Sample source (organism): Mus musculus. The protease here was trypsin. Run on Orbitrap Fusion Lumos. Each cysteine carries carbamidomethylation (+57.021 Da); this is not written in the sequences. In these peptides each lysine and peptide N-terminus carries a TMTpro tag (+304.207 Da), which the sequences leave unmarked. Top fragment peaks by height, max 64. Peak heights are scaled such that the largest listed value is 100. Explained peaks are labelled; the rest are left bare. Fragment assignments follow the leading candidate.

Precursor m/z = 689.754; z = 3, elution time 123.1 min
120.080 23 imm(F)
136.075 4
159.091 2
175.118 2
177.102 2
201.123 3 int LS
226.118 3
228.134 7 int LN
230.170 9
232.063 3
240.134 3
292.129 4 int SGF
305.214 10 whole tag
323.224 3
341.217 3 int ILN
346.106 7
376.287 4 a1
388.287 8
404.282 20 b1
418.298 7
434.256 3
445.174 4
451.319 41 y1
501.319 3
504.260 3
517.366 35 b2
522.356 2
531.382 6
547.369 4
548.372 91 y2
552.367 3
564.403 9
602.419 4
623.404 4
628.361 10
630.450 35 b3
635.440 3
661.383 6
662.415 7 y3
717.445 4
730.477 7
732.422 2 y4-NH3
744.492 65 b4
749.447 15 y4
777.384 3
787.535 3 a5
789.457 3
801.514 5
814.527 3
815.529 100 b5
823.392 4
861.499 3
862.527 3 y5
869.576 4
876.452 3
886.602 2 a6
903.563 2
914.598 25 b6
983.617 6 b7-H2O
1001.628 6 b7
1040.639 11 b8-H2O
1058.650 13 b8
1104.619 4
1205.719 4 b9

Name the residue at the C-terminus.
K (lysine).

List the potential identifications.
#1 VILNAVSGFLSNPK - confident, 99%

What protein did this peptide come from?
Torsin-1A (Tor1a, Q9ER39), residues 79 to 92.

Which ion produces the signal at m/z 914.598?
You are looking at b6 at m/z 914.598, which corresponds to the first 6 residues (VILNAV), charge 1+.